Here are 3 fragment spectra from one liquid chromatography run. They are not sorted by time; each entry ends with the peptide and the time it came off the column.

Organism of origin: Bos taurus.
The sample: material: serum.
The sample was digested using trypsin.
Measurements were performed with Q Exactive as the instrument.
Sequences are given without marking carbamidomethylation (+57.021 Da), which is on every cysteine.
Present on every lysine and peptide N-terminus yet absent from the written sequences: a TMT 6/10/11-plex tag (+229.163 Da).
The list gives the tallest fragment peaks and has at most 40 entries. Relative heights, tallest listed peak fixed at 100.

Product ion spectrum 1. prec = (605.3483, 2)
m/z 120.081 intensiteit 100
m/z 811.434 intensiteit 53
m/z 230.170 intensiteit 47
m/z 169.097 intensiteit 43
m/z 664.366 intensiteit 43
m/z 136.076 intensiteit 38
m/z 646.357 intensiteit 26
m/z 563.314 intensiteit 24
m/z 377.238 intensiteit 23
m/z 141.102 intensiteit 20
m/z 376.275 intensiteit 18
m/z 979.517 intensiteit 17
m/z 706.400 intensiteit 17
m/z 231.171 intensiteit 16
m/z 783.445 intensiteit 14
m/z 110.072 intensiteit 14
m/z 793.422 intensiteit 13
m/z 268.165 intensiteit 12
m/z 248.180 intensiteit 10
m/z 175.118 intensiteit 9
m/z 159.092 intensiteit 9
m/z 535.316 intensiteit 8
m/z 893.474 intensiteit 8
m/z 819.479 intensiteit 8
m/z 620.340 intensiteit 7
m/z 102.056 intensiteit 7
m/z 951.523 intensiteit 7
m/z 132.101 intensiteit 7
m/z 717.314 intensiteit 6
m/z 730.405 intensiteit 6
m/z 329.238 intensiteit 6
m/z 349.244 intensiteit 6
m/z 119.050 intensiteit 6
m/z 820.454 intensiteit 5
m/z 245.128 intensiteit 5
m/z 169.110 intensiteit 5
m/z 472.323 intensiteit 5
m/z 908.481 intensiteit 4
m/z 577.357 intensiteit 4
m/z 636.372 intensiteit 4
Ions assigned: 120.081 imm(F); 132.101 y1; 141.102 int PA-CO; 159.092 imm(W); 169.097 int PA; 230.170 cleaved tag; 231.171 y2; 245.128 int FP; 268.165 int PAV; 349.244 a1; 377.238 b1; 535.316 a2; 563.314 b2; 636.372 a3; 646.357 b3-H2O; 664.366 b3; 793.422 b4-H2O; 811.434 b4; 908.481 b5; 951.523 a6; 979.517 b6
ID: FWTFPAVL (prob. 0.99)
RT: 124.0 min

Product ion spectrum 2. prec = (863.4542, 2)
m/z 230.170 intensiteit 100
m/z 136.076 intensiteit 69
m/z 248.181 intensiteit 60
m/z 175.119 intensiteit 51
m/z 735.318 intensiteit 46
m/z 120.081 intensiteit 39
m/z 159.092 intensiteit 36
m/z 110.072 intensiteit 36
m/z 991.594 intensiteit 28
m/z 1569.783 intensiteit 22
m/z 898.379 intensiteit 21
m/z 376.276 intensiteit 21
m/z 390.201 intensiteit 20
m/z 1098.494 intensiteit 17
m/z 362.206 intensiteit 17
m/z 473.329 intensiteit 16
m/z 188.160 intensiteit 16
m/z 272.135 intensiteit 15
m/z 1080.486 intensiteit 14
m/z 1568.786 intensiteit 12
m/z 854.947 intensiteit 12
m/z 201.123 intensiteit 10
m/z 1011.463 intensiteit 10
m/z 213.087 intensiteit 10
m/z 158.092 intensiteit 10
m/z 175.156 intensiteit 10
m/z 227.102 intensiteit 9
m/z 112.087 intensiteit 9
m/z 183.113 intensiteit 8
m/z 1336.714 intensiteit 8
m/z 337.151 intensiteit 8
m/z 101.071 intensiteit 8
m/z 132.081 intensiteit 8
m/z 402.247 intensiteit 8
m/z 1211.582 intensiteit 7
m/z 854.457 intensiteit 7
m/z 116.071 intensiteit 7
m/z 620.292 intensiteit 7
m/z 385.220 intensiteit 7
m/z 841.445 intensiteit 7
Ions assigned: 112.087 imm(R-NH3); 136.076 imm(Y); 158.092 y1-NH3; 175.119 y1; 183.113 int LS-H2O; 201.123 int LS; 230.170 cleaved tag; 272.135 y2-NH3; 362.206 a1; 385.220 y3-NH3; 390.201 b1; 402.247 y3; 620.292 b3; 735.318 b4; 854.457 p-H2O²⁺; 854.947 p-NH3²⁺; 898.379 b5; 991.594 y8; 1011.463 b6; 1080.486 b7-H2O; 1098.494 b7; 1211.582 b8; 1336.714 y11
ID: CTEDYLSLILNR (prob. 0.99)
RT: 97.7 min

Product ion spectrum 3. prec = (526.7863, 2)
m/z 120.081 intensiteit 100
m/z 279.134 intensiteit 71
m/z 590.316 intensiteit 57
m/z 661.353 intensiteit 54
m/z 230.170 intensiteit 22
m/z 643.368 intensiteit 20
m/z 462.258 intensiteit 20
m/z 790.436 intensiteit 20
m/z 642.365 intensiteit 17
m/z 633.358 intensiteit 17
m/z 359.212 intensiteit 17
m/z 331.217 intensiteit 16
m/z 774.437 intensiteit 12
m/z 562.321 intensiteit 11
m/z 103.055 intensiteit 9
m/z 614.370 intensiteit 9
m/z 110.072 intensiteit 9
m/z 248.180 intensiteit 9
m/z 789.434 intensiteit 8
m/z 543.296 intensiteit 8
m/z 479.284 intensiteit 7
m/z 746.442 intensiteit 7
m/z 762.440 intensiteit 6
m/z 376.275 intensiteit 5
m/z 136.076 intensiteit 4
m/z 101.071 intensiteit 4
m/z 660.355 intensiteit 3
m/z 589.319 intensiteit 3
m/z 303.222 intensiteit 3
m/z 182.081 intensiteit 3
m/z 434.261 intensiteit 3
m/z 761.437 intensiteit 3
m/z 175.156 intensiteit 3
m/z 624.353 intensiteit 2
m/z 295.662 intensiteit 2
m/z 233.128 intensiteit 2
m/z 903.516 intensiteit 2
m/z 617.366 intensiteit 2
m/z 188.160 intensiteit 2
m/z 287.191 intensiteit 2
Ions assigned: 101.071 imm(Q); 136.076 imm(Y); 182.081 y1; 230.170 cleaved tag; 279.134 y2; 303.222 a1; 331.217 b1; 434.261 a2; 462.258 b2; 562.321 a3; 590.316 b3; 633.358 a4; 661.353 b4; 746.442 a5; 774.437 b5
ID: TMQALPY (prob. 0.99)
RT: 80.8 min